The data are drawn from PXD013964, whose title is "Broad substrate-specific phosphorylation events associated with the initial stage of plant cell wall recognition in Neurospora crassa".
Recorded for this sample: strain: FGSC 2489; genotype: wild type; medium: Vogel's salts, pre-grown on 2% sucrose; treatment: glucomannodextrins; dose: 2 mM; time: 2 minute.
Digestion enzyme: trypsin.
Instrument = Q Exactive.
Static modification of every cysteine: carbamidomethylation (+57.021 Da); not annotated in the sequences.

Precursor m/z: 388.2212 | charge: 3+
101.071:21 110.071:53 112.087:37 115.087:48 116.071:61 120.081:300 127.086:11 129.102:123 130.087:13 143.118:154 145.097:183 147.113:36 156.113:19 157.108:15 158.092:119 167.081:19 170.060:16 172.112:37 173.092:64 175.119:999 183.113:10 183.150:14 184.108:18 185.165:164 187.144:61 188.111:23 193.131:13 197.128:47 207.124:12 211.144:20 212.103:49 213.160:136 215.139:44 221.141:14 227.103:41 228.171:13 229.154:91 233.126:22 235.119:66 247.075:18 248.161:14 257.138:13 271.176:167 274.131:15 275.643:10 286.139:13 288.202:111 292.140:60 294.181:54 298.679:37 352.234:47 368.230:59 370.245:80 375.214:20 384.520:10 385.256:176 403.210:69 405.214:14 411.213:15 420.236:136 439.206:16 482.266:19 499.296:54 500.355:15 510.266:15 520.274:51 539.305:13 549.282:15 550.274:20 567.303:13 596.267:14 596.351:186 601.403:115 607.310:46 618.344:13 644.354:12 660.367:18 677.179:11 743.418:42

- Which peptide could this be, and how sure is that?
  KGPHFPNPLR
Reliability: 0.99

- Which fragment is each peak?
  110.071 -> imm. H | 112.087 -> imm. R-NH3 | 120.081 -> imm. F | 157.108 -> y1-H2O | 158.092 -> y1-NH3 | 175.119 -> y1 | 183.150 -> internal PL-CO | 184.108 -> internal PN-CO | 193.131 -> y3^2 | 207.124 -> internal PH-CO | 211.144 -> internal PL | 212.103 -> internal PN | 235.119 -> internal PH | 271.176 -> y2-NH3 | 275.643 -> b5-NH3^2 | 288.202 -> y2 | 292.140 -> internal GPH | 298.679 -> y5^2 | 368.230 -> y3-NH3 | 385.256 -> y3 | 403.210 -> b4-NH3 | 420.236 -> b4 | 439.206 -> internal GPHF | 482.266 -> y4-NH3 | 499.296 -> y4 | 539.305 -> a5 | 550.274 -> b5-NH3 | 567.303 -> b5 | 596.351 -> y5 | 743.418 -> y6

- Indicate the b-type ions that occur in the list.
  b4 and b5.

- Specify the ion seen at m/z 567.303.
  The signal at m/z 567.303 is annotated b5: the first 5 residues (KGPHF), charge 1+.

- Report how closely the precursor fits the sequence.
  A theoretical m/z of 388.2208 puts the error at +0.9 ppm.